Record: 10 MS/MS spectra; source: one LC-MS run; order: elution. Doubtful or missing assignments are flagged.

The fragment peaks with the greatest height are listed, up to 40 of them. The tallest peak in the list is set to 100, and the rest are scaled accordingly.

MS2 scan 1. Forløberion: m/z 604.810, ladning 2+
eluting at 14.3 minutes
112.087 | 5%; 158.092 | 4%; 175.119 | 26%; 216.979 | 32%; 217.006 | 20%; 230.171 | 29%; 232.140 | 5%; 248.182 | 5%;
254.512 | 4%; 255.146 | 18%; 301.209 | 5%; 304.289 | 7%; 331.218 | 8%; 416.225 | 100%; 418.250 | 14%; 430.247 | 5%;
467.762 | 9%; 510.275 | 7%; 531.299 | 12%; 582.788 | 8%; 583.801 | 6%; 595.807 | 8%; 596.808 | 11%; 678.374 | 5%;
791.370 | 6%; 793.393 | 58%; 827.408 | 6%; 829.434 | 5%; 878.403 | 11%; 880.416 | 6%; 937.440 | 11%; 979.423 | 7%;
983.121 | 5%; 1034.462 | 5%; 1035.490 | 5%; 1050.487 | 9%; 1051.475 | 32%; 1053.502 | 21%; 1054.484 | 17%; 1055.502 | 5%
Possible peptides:
* [+229.1629]-TSPYDSGPR (confidence 0.99)
Peak labels:
| m/z | ion |
|---|---|
| 175.119 | y1 |
| 416.225 | y4 |
| 791.370 | y7 |
| 878.403 | y8 |
| 331.218 | b1 |
| 418.250 | b2 |
| 793.393 | b5 |
| 937.440 | b7 |
| 158.092 | y1-17 |
| 255.146 | y2-17 |
| 595.807 | precursor-18^2 |
| 112.087 | immonium R-17 |
| 230.171 | tag ion |

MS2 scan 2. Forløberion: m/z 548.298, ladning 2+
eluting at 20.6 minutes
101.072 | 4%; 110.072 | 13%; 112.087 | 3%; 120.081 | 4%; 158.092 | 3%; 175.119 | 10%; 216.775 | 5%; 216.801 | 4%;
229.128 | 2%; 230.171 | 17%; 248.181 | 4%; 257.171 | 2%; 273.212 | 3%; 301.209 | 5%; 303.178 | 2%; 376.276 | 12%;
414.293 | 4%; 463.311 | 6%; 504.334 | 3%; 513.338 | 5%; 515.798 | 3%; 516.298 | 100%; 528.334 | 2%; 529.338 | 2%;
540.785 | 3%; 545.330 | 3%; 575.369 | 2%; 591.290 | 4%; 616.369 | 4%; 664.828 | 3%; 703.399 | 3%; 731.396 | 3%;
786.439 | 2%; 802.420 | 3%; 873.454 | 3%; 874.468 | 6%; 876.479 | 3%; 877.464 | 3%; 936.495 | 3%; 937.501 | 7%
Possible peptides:
* [+229.1629]-ALMASM[+15.9949]AR (confidence 0.90)
Peak labels:
| m/z | ion |
|---|---|
| 175.119 | y1 |
| 301.209 | b1 |
| 414.293 | b2 |
| 545.330 | b3 |
| 616.369 | b4 |
| 703.399 | b5 |
| 158.092 | y1-17 |
| 229.128 | y2-17 |
| 786.439 | b6-64 |
| 273.212 | a1 |
| 516.298 | precursor-64^2 |
| 112.087 | immonium R-17 |
| 230.171 | tag ion |

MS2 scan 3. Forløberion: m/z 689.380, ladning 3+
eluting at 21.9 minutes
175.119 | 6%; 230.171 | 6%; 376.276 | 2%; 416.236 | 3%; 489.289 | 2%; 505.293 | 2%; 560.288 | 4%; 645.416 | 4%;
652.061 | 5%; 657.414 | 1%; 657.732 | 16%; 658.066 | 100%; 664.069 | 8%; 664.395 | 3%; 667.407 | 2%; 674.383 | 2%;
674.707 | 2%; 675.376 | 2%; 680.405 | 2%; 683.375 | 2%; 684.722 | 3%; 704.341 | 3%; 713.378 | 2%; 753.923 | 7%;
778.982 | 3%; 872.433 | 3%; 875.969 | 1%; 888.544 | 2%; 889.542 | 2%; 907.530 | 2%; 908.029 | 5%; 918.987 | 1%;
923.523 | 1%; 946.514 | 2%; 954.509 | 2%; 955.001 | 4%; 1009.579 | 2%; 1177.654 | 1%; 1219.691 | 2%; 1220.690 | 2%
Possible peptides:
* [+229.1629]-SQDGSPAPAPVRPSTTLR (confidence 0.90)
Peak labels:
| m/z | ion |
|---|---|
| 175.119 | y1 |
| 674.383 | y6 |
| 753.923 | y15^2 |
| 560.288 | b3 |
| 704.341 | b5 |
| 872.433 | b7 |
| 946.514 | b17^2 |
| 1009.579 | y9-17 |
| 505.293 | y9-17^2 |
| 683.375 | precursor-18^3 |
| 230.171 | tag ion |

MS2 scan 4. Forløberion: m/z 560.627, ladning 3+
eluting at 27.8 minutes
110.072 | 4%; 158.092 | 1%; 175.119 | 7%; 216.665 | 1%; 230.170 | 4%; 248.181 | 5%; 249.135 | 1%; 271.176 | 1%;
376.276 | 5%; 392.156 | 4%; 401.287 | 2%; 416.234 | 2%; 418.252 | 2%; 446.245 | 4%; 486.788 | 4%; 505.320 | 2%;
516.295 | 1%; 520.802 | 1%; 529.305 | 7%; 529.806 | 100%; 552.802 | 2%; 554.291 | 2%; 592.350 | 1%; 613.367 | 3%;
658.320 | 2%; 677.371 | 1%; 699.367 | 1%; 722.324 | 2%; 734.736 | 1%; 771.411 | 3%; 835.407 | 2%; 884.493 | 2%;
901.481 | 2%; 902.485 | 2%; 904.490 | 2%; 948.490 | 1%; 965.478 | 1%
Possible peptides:
* [+229.1629]-DAPWTSNSSEK[+229.1629] (confidence 0.90)
Peak labels:
| m/z | ion |
|---|---|
| 376.276 | y1 |
| 505.320 | y2 |
| 592.350 | y3 |
| 416.234 | b2 |
| 699.367 | b4 |
| 230.170 | tag ion |

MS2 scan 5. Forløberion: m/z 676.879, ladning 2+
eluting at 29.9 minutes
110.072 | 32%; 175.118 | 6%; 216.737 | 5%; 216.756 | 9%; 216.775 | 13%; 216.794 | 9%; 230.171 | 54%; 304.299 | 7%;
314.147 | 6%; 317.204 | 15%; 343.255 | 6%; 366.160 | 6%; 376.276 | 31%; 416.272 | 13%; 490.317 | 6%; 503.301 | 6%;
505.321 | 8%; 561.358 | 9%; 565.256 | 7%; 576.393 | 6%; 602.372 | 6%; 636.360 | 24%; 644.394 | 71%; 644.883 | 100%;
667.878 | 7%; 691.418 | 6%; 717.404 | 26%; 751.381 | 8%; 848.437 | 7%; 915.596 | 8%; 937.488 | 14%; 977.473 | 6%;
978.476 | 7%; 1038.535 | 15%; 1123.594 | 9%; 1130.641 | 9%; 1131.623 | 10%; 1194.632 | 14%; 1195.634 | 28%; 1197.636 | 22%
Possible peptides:
* [+229.1629]-SVSVDMEK[+229.1629] (confidence 0.99)
Peak labels:
| m/z | ion |
|---|---|
| 376.276 | y1 |
| 505.321 | y2 |
| 636.360 | y3 |
| 751.381 | y4 |
| 937.488 | y6 |
| 317.204 | b1 |
| 416.272 | b2 |
| 503.301 | b3 |
| 602.372 | b4 |
| 717.404 | b5 |
| 848.437 | b6 |
| 977.473 | b7 |
| 667.878 | precursor-18^2 |
| 230.171 | tag ion |
| 978.476 | b7 iso1 |

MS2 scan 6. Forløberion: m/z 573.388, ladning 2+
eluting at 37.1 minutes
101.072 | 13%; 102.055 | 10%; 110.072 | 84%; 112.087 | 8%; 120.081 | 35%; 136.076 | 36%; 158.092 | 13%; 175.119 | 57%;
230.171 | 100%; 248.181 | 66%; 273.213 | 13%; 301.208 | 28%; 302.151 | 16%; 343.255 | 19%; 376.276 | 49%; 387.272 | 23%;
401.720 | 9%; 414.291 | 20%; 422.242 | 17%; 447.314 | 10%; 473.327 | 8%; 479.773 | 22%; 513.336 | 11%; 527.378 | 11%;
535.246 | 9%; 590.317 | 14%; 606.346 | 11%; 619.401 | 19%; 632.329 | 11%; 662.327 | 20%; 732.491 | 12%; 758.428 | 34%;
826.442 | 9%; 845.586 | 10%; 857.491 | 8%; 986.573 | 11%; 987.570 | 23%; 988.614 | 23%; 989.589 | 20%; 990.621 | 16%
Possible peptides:
* [+229.1629]-ALLGSVK[+229.1629] (confidence 0.95)
Peak labels:
| m/z | ion |
|---|---|
| 376.276 | y1 |
| 619.401 | y4 |
| 732.491 | y5 |
| 301.208 | b1 |
| 414.291 | b2 |
| 527.378 | b3 |
| 273.213 | a1 |
| 230.171 | tag ion |

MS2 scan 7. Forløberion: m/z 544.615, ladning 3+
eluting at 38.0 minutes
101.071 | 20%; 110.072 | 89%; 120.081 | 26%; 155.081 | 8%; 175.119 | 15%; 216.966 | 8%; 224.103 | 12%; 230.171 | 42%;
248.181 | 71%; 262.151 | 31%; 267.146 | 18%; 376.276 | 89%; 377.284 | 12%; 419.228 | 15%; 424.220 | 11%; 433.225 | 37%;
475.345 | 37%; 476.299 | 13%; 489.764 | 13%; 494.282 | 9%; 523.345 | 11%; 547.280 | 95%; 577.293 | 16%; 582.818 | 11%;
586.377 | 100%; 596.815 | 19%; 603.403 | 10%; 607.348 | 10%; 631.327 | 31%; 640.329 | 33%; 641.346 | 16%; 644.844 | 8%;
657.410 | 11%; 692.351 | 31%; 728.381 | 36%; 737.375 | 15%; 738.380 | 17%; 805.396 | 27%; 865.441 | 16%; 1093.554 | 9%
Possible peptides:
* [+229.1629]-MSLEDLHSLDSR (confidence 0.90)
Peak labels:
| m/z | ion |
|---|---|
| 175.119 | y1 |
| 262.151 | y2 |
| 577.293 | y5 |
| 805.396 | b5 |
| 110.072 | immonium H |
| 230.171 | tag ion |

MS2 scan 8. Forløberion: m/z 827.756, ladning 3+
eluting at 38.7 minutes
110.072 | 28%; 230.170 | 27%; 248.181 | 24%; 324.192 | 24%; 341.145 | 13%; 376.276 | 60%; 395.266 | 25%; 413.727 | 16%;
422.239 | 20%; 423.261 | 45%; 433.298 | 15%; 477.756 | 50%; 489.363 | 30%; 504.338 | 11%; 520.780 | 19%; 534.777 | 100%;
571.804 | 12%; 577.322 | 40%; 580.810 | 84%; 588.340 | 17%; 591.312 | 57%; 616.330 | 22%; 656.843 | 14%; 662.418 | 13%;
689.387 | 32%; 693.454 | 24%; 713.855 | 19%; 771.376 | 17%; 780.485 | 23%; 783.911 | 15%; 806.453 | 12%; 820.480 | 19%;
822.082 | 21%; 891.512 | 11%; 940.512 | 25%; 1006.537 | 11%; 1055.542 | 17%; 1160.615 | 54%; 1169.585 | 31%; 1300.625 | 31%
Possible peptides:
* [+229.1629]-GAMVTHQNIMNDC[+57.0215]SGFIK[+229.1629] (confidence 0.99)
Peak labels:
| m/z | ion |
|---|---|
| 376.276 | y1 |
| 489.363 | y2 |
| 693.454 | y4 |
| 780.485 | y5 |
| 940.512 | y6 |
| 1055.542 | y7 |
| 1169.585 | y8 |
| 1300.625 | y9 |
| 588.340 | b4 |
| 689.387 | b5 |
| 413.727 | b6^2 |
| 477.756 | b7^2 |
| 534.777 | b8^2 |
| 656.843 | b10^2 |
| 713.855 | b11^2 |
| 771.376 | b12^2 |
| 822.082 | precursor-17^3 |
| 110.072 | immonium H |
| 230.170 | tag ion |

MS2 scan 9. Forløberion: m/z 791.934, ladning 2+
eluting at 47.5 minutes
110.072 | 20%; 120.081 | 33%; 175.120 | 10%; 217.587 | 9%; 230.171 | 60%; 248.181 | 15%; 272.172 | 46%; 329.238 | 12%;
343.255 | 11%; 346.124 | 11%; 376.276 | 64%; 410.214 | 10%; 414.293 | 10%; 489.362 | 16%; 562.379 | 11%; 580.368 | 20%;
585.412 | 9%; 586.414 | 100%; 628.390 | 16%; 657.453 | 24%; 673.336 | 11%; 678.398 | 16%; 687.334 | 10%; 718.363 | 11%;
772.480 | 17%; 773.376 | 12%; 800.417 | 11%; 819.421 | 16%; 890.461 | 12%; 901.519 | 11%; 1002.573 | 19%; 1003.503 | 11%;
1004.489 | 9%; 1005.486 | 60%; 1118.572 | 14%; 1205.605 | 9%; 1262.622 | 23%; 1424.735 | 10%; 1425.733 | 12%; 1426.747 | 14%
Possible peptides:
* [+229.1629]-LMEDVADGFK[+229.1629] (confidence 0.90)
Peak labels:
| m/z | ion |
|---|---|
| 376.276 | y1 |
| 580.368 | y3 |
| 343.255 | b1 |
| 718.363 | b4 |
| 1003.503 | b7 |
| 120.081 | immonium F |
| 230.171 | tag ion |

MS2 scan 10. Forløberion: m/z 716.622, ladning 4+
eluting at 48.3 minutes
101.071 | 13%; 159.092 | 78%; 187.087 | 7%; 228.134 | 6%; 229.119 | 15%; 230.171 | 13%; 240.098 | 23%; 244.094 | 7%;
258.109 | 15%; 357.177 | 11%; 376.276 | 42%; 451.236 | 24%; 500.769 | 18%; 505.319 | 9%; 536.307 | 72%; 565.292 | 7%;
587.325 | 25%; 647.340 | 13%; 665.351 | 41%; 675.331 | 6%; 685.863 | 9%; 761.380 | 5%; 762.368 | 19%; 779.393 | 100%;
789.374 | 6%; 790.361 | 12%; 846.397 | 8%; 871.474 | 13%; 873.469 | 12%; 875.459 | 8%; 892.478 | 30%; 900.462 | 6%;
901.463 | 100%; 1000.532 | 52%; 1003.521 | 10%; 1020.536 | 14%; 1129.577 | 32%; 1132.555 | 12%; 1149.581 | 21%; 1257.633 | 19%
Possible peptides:
* [+229.1629]-AQEAC[+57.0215]GPLEM[+15.9949]DSALSVVQNLEK[+229.1629] (confidence 0.60)
Peak labels:
| m/z | ion |
|---|---|
| 376.276 | y1 |
| 505.319 | y2 |
| 789.374 | b5 |
| 846.397 | b6 |
| 1000.532 | y16-18^2 |
| 761.380 | a5 |
| 101.071 | immonium Q |
| 230.171 | tag ion |
Likely co-fragmented peptide: [+229.1629]-ELDQWVEQLNEC[+57.0215]K[+229.1629] (3+), giving y2 536.307, b3 587.325, y3 665.351, y4 779.393, y5 892.478, b5 901.463, y6 1020.536, b7 1129.577, y7 1149.581, b8 1257.633

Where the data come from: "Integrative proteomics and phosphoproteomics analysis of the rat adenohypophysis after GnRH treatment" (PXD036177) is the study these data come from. Sample species: Rattus norvegicus. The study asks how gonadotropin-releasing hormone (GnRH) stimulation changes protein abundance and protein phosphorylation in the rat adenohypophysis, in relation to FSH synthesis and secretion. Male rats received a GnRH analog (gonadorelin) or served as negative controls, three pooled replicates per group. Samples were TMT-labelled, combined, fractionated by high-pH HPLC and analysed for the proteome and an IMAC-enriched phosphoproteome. The sample: material: adenohypophysis; multiplexed conditions: negative control and GnRH (gonadorelin) treated. Digestion enzyme: trypsin. Measured on Q Exactive HF (HCD).